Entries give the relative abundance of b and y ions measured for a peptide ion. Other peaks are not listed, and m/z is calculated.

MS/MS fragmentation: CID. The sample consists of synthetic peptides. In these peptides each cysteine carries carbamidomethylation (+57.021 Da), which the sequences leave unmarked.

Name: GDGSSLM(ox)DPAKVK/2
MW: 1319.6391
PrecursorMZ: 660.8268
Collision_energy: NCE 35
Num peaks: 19
246.181 63 y2
374.276 25 y3
445.313 13 y4
459.260 25 y8++
502.776 63 y9++
517.225 38 b6
538.240 13 b11++
542.366 999 y5
546.292 63 y10++
574.803 923 y11++
587.774 38 b12++
632.316 38 y12++
779.288 392 b8
804.428 164 y7
917.512 89 y8
947.378 51 b10
1004.544 76 y9
1075.472 76 b11
1174.541 152 b12

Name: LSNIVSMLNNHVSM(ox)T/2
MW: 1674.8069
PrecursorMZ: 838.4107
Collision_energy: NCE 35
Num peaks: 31
267.101 30 y2
315.166 100 b3
354.133 60 y3
428.250 140 b4
453.201 50 y4
466.219 20 y8++
527.319 210 b5
590.260 80 y5
612.314 10 b11++
614.351 70 b6
624.789 20 y11++
661.848 20 b12++
681.331 20 y12++
704.303 170 y6
705.364 70 b13++
738.353 70 y13++
745.391 110 b7
778.882 240 b14++
781.869 20 y14++
818.346 410 y7
858.475 110 b8
931.430 450 y8
972.518 70 b9
1062.471 250 y9
1086.561 50 b10
1149.503 999 y10
1223.620 130 b11
1248.571 440 y11
1322.688 270 b12
1361.655 40 y12
1409.721 130 b13

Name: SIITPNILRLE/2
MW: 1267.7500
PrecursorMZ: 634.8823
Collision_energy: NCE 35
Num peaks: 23
201.123 80 b2
261.145 80 y2
314.207 120 b3
415.255 330 b4
417.246 220 y3
427.758 320 y7++
478.282 210 y8++
504.814 180 b9++
512.308 30 b5
530.330 190 y4
534.824 470 y9++
561.356 190 b10++
591.366 80 y10++
626.351 200 b6
643.414 20 y5
739.435 100 b7
757.457 40 y6
852.519 100 b8
854.509 999 y7
955.557 490 y8
1008.620 210 b9
1068.641 220 y9
1121.704 60 b10

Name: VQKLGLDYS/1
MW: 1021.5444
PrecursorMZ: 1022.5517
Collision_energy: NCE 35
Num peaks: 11
356.229 60 b3
384.140 30 y3
469.313 370 b4
526.335 110 b5
554.246 10 y5
639.419 470 b6
667.330 180 y6
754.446 869 b7
795.425 849 y7
917.509 999 b8
923.483 20 y8

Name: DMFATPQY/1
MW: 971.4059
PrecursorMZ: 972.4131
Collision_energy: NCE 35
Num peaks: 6
407.193 999 y3
508.240 110 y4
566.228 100 b5
579.277 30 y5
726.346 50 y6
791.339 90 b7

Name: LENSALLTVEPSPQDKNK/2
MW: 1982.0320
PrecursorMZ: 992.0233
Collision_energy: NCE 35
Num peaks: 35
357.177 40 b3
389.251 80 y3
444.209 20 b4
504.278 30 y4
515.246 50 b5
521.762 10 y9++
628.330 70 b6
632.336 20 y5
678.362 40 y12++
729.389 250 y6
734.904 60 y13++
741.414 70 b7
770.422 50 y14++
813.938 50 y15++
816.421 70 y7
842.462 120 b8
861.949 50 b16++
870.960 130 y16++
913.474 999 y8
918.971 30 b17++
935.481 50 y17++
941.530 100 b9
1042.516 440 y9
1070.573 100 b10
1141.585 569 y10
1167.626 10 b11
1242.632 759 y11
1254.658 30 b12
1355.717 370 y12
1468.801 140 y13
1479.769 10 b14
1539.838 30 y14
1594.796 70 b15
1722.891 20 b16
1836.934 10 b17

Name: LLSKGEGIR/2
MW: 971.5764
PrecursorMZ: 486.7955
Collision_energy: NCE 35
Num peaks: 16
175.119 50 y1
227.175 150 b2
314.207 60 b3
330.195 110 y6++
345.224 170 y3
373.711 999 y7++
430.253 440 y8++
442.302 30 b4
474.267 70 y4
499.324 10 b5
531.289 949 y5
628.366 70 b6
659.383 220 y6
746.416 979 y7
798.472 50 b8
859.500 30 y8

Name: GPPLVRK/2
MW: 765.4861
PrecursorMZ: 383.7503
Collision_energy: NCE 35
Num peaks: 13
147.113 30 y1
155.081 230 b2
252.134 50 b3
303.214 40 y2
306.713 120 y5++
310.698 30 b6++
355.240 110 y6++
365.218 100 b4
402.282 110 y3
464.287 20 b5
515.366 120 y4
612.419 999 y5
620.388 70 b6

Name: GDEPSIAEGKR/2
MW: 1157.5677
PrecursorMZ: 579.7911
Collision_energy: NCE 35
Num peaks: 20
173.056 20 b2
175.119 20 y1
302.098 20 b3
303.214 20 y2
337.203 10 y6++
360.235 100 y3
380.719 40 y7++
429.246 999 y8++
486.183 30 b5
489.278 100 y4
493.767 480 y9++
551.280 20 y10++
560.315 320 y5
599.267 30 b6
670.304 20 b7
673.399 90 y6
760.431 100 y7
799.347 30 b8
857.484 370 y8
984.463 20 b10

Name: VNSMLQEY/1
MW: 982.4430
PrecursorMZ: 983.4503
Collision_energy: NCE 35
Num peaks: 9
432.191 40 b4
439.182 160 y3
545.275 140 b5
552.266 140 y4
673.334 420 b6
683.307 60 y5
770.339 150 y6
802.376 999 b7
884.382 20 y7

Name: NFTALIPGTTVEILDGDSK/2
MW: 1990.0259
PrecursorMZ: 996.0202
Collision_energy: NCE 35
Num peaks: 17
547.287 80 b5
634.304 10 y6
660.372 170 b6
757.424 10 b7
865.465 10 y17++
876.431 20 y8
915.493 10 b9
975.499 20 y9
1076.547 20 y10
1177.595 10 y11
1234.616 20 y12
1244.652 30 b12
1331.669 999 y13
1357.736 10 b13
1444.753 80 y14
1557.837 30 y15
1628.874 10 y16

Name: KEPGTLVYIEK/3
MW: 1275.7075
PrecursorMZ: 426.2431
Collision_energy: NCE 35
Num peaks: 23
147.113 22 y1
206.613 11 b4++
257.137 33 b5++
258.145 22 b2
276.155 380 y2
276.655 141 y4++
313.679 239 b6++
326.189 445 y5++
355.198 22 b3
363.213 901 b7++
382.731 206 y6++
389.239 261 y3
444.745 195 b8++
501.287 98 b9++
510.292 22 y9++
513.267 206 b5
552.303 999 y4
565.808 65 b10++
574.814 54 y10++
626.351 369 b6
651.371 478 y5
725.419 98 b7
764.455 33 y6

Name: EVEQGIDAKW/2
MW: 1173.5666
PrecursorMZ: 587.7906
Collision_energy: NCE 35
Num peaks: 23
205.097 390 y1
229.118 50 b2
316.674 140 y5++
333.192 350 y2
345.184 10 y6++
358.161 50 b3
404.229 230 y3
409.214 70 y7++
473.735 120 y8++
485.746 350 b9++
486.219 140 b4
519.256 999 y4
523.269 70 y9++
543.241 90 b5
632.340 90 y5
656.325 140 b6
689.362 410 y6
771.352 110 b7
817.420 180 y7
842.389 180 b8
946.463 180 y8
970.484 310 b9
1045.531 70 y9